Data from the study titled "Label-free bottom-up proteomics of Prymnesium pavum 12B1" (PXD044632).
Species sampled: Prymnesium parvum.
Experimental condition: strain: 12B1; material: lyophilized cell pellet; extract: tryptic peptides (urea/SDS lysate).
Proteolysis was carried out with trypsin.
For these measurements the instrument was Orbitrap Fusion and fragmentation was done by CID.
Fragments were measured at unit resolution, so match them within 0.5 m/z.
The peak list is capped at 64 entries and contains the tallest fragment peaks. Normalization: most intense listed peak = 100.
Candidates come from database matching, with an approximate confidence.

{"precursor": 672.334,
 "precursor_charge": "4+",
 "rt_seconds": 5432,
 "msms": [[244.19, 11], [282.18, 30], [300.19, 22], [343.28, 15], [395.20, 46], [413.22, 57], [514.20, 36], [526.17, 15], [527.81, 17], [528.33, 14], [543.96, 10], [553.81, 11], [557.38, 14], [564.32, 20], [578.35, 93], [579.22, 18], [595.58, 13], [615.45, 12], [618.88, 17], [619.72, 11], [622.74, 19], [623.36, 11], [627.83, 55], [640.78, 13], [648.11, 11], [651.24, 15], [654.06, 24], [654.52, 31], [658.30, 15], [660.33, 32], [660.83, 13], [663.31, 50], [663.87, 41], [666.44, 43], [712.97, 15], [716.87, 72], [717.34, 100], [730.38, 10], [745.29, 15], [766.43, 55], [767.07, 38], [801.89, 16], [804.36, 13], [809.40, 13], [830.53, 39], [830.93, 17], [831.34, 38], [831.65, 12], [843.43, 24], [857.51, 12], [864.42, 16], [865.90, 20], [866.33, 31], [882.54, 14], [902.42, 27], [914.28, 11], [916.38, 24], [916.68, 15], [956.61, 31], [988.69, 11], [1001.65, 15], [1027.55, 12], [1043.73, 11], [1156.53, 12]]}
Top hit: YIGGHSDILAGAVTSNSPEFMHAIAK 99%
PTMs: none
Elemental formula: C119H184N32O37S
Calculated monoisotopic mass: 2685.3221 Da
Backbone bonds with an ion: 11 of 25
Protein: cystathionine gamma-lyase (AB1Y20_014400, A0AB34IG40)
Location: 304-329
Precursor neutral mass: 2685.307 Da
Residues whose order the peaks leave open: Y1-I2, G3-H5, S6-D7, S15-S17, P18-K26
Fragment matches:
b10^2	514.20
b5	528.33
b12^2	578.35
b6 or y18^3	615.45
b13-18^2	618.88
b13^2	627.83
y12^2	666.44
b15-18^2	712.97
y13^2	717.34
b7	730.38
y14^2	766.43
y15^2	801.89
y24^3	804.36
y16^2	830.53
b8	843.43
y17^2	866.33
b9	956.61
b10	1027.55
y9	1043.73